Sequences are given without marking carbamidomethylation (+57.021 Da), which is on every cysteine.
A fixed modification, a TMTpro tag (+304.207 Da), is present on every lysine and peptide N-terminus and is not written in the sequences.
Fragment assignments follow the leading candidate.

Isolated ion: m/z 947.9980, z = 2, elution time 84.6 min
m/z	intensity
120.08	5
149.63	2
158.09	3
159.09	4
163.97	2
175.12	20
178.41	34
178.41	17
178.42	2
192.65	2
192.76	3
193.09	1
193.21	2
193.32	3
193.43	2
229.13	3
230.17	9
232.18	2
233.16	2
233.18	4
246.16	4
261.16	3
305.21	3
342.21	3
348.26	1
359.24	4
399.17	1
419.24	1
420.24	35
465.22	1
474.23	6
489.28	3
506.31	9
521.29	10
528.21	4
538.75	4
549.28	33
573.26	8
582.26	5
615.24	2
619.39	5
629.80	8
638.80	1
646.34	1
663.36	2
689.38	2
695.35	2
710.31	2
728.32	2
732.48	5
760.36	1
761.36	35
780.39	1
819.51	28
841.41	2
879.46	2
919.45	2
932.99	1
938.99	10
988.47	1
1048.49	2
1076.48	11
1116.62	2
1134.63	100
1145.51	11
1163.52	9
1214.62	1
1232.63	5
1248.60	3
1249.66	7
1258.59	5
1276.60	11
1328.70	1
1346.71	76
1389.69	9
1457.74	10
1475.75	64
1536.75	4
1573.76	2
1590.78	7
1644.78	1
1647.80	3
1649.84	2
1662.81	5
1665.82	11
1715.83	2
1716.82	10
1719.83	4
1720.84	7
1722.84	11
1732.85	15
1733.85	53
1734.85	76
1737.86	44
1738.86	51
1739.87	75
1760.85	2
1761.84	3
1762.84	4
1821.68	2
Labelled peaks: 175.12 -> y1, 246.16 -> y2, 359.24 -> y3, 506.31 -> y4, 619.39 -> y5, 732.48 -> y6, 819.51 -> y7, 1134.63 -> y9, 1249.66 -> y10, 1346.71 -> y11, 1475.75 -> y12, 420.24 -> b1, 549.28 -> b2, 646.34 -> b3, 761.36 -> b4, 1076.48 -> b6, 1163.52 -> b7, 1276.60 -> b8, 1389.69 -> b9, 1536.75 -> b10, 1649.84 -> b11, 158.09 -> y1-NH3, 229.13 -> y2-NH3, 342.21 -> y3-NH3, 489.28 -> y4-NH3, 1116.62 -> y9-H2O, 1232.63 -> y10-NH3, 1328.70 -> y11-H2O, 1457.74 -> y12-H2O, 1145.51 -> b7-H2O, 1258.59 -> b8-H2O, 521.29 -> a2, 1048.49 -> a6, 1248.60 -> a8, 938.99 -> prec-H2O(2+), 233.16 -> int IF-CO, 261.16 -> int IF, 399.17 -> int PDW, 528.21 -> int EPDW, 615.24 -> int PDWES, 728.32 -> int PDWESL, 120.08 -> immonium F, 159.09 -> immonium W, 305.21 -> whole tag
Proposed peptide: DEPDWESLIFLAR [99%]
Elemental formula: C81[13C]7H132N18[15N]2O26
Cleavages seen: 11 of 12
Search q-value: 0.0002
Neutral mass: 1893.981 Da
Residues the ladder does not order: W5-E6

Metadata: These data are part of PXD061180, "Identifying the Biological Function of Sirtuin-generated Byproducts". The material is from Homo sapiens. Conditions of this sample: strain: HCT116; material: cell lysate; extract: soluble fraction after 48-58 °C heat gradient; multiplexed treatments: water control, O-acetyl-ADP-ribose, ADP-ribose, nicotinamide, NAD, AMP (1 mM each). The peptides come from proteins digested with trypsin. Measured on Orbitrap Fusion Lumos (HCD).